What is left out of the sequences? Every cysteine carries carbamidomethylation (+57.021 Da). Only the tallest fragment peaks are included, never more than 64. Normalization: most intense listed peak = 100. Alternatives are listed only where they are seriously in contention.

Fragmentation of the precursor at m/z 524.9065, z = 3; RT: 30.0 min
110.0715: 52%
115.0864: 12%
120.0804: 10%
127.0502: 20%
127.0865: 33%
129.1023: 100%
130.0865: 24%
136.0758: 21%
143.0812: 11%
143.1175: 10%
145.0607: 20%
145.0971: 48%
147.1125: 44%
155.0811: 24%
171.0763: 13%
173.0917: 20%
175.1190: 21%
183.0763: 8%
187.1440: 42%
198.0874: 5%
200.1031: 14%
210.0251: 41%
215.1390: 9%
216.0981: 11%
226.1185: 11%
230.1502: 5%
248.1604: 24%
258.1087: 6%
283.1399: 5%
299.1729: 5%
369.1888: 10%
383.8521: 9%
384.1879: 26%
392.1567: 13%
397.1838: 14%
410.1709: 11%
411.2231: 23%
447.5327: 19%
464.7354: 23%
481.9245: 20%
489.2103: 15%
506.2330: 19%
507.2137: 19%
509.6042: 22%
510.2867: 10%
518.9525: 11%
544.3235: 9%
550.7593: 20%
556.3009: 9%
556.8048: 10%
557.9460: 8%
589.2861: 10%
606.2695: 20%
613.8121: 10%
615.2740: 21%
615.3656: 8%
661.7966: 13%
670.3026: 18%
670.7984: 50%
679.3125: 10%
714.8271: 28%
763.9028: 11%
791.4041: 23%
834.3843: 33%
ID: (carb)-TAQEGDHGSHVYTK, probability 0.99
Mods: carbamylation on the N-terminus
Molecular formula: C65H97N21O25
Precursor mass error: +0.8 ppm
Protein: Alpha-2-macroglobulin (A2M, P01023)
Residues: 1134-1147
Fragment annotation: 147.1125: y1, 248.1604: y2, 411.2231: y3, 510.2867: y4, 791.4041: y7, 464.7354: y8++, 550.7593: y10++, 615.2740: y11++, 679.3125: y12++, 714.8271: y13++, 145.0607: b1, 216.0981: b2, 129.1023: y1-H2O, 130.0865: y1-NH3, 230.1502: y2-H2O, 606.2695: y11-H2O++, 670.3026: y12-H2O++, 670.7984: y12-NH3++, 198.0874: b2-H2O, 110.0715: Imm-H, 136.0758: Imm-Y

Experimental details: The sample was prepared from Homo sapiens. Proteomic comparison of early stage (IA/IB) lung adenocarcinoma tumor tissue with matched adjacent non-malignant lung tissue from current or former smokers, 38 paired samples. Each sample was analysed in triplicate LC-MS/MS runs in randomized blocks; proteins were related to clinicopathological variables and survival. Sample details: material: lung tissue; clinical group: lung adenocarcinoma tumor; method: nanoLC-MS/MS, Q Exactive Plus, data-dependent, label-free. Protease for the digest: trypsin. The fragmentation method was HCD.